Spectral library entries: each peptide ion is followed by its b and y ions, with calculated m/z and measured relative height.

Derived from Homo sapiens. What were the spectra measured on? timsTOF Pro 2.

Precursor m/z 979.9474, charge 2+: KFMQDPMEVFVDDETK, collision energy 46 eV
535.270, 100% "b4+"
607.257, 30% "y5+"
650.297, 39% "b5+"
706.325, 29% "y6+"
853.394, 44% "y7+"
952.462, 55% "y8+"
1212.545, 23% "y10+"
1309.598, 36% "y11+"

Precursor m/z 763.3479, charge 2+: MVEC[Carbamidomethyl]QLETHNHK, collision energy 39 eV
636.321, 52% "y5+"
761.332, 78% "b6+"
765.364, 100% "y6+"
878.448, 15% "y7+"
1006.506, 66% "y8+"
1166.537, 44% "y9+"

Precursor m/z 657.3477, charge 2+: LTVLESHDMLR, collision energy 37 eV
419.243, 100% "y3+"
534.270, 72% "y4+"
758.361, 62% "y6+"
887.404, 78% "y7+"
1099.556, 31% "y9+"

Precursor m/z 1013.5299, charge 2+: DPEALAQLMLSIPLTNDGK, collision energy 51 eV
342.130, 86% "b3+"
413.167, 66% "b4+"
433.204, 70% "y4+"
526.251, 87% "b5+"
597.288, 74% "b6+"
647.336, 82% "y6+"
725.346, 81% "b7+"
744.389, 52% "y7+"
838.430, 100% "b8+"
857.473, 50% "y8+"
944.505, 40% "y9+"
1057.589, 33% "y10+"
1169.587, 82% "b11+"
1500.809, 24% "y14+"